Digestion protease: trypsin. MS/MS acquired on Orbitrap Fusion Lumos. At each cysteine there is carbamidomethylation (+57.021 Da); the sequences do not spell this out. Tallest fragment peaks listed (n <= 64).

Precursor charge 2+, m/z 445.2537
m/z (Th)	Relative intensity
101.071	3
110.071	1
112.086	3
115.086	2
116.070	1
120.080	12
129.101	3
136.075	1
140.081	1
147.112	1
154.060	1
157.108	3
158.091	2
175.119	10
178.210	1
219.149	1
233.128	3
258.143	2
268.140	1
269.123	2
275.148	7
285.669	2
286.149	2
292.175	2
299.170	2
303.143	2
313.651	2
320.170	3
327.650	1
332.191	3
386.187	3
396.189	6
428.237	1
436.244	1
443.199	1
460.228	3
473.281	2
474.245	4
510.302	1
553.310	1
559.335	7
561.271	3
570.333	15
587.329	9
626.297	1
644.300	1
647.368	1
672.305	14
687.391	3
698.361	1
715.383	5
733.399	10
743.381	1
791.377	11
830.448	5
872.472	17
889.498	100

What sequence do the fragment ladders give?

The precursor sits at m/z 445.2537 with charge 2+, so the neutral mass is 888.493 Da.

With water plus a proton (19.018) as the starting point, the y ladder from the C-terminus reads:
y1 175.119: +156.101 = R
y? 473.281: +298.162 = a stretch of undetermined residues
y? 570.333: +97.052 = P
y? 733.399: +163.066 = Y
MH+ minus the last y ion: 156.10 = R

b-ion series, N-terminus onward, starting at 1.007 (a proton):
b2 320.170: +319.163 = maybe R + Y; order not shown
b4 474.245: +154.075 = maybe G + P; order not shown
b5 587.329: +113.084 = L/I
b6 715.383: +128.054 = Q
Gap between the last b ion and the whole peptide (MH+, less water): 156.11 = R

Given the precursor mass, the b ion at 474.245 and the y ion at 473.281 break bonds that are 57.02 apart: G

The match is the peptide RYPGIQR. Its calculated mass is 888.493 Da. Caveat: nothing in these steps tells L from I.

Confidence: 99%
Marked peaks: 175.119: y1 | 473.281: y4 | 570.333: y5 | 285.669: y5++ | 733.399: y6 | 320.170: b2 | 474.245: b4 | 587.329: b5 | 715.383: b6 | 157.108: y1-H2O | 158.091: y1-NH3 | 286.149: y2-NH3 | 553.310: y5-NH3 | 303.143: b2-NH3 | 698.361: b6-NH3 | 292.175: a2 | 559.335: a5 | 687.391: a6 | 436.244: precursor-H2O++ | 889.498: precursor | 299.170: int(GIQ) | 101.071: immonium Q | 112.086: immonium R-NH3 | 136.075: immonium Y